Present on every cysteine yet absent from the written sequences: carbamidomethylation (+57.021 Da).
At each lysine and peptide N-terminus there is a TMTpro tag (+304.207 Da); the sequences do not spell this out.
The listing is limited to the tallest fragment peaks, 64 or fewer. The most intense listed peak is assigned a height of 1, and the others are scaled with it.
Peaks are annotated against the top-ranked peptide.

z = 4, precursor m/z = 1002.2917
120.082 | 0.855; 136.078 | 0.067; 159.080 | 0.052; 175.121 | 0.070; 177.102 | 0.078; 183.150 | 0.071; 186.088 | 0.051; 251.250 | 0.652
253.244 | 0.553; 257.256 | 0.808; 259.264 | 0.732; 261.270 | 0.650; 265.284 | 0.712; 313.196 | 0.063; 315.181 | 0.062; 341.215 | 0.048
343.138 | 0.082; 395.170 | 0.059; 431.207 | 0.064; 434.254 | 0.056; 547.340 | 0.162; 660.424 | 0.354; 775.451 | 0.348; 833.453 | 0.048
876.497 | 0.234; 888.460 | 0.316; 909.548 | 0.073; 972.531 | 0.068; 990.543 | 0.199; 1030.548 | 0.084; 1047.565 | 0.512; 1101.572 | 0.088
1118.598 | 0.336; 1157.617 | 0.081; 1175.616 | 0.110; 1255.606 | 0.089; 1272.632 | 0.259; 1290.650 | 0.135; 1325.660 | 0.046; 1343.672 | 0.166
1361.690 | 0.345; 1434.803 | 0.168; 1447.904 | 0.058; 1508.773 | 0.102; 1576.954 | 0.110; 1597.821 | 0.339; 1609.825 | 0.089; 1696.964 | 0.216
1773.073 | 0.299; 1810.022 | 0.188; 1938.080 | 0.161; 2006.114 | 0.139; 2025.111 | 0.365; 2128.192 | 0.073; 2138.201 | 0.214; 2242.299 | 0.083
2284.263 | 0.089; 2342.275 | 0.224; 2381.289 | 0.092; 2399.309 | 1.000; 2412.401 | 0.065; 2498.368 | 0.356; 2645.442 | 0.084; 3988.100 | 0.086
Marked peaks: 175.121 is y(1) +R, 888.460 is y(7), 1434.803 is y(9) +NK, 1810.022 is y(12) +LVY, 1938.080 is y(13) +Q, 2025.111 is y(14) +S, 2138.201 is y(15) +L, 2342.275 is y(17) +GF, 2399.309 is y(18) +G, 2498.368 is y(19) +V, 2645.442 is y(20) +F, 434.254 is b(1) +E, 547.340 is b(2) +I, 660.424 is b(3) +I, 775.451 is b(4) +D, 876.497 is b(5) +T, 990.543 is b(6) +N, 1047.565 is b(7) +G, 1118.598 is b(8) +A, 1175.616 is b(9) +G, 1290.650 is b(10) +D, 1361.690 is b(11) +A, 431.207 is y(3)-NH3, 2381.289 is y(18)-H2O, 972.531 is b(6)-H2O, 1030.548 is b(7)-NH3, 1101.572 is b(8)-NH3, 1157.617 is b(9)-H2O, 1272.632 is b(10)-H2O, 1343.672 is b(11)-H2O, 186.088 is internal GAG, 120.082 is immonium F, 136.078 is immonium Y
Possible sequences:
1. EIIDTNGAGDAFVGGFLSQLVYNKPLTECIR [near certain, 99%]
Modifications: only the fixed ones
Calculated mass: 4005.1167 Da
Share of listed intensity explained: 54%
Source protein: Adenosine kinase (ADK, P55262)
Location: 307-337
Observed mass: 4005.138 Da

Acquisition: Source organism: Cricetulus griseus. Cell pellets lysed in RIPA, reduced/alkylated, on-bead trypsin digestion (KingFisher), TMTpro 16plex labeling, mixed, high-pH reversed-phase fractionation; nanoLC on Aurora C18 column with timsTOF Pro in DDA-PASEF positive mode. Recorded for this sample: run type: fraction series; strain: CHO-K1 GS; material: cells; extract: tryptic peptides, high pH reversed-phase fraction; fraction: fraction 4. The peptides come from proteins digested with trypsin. The data come from timsTOF Pro.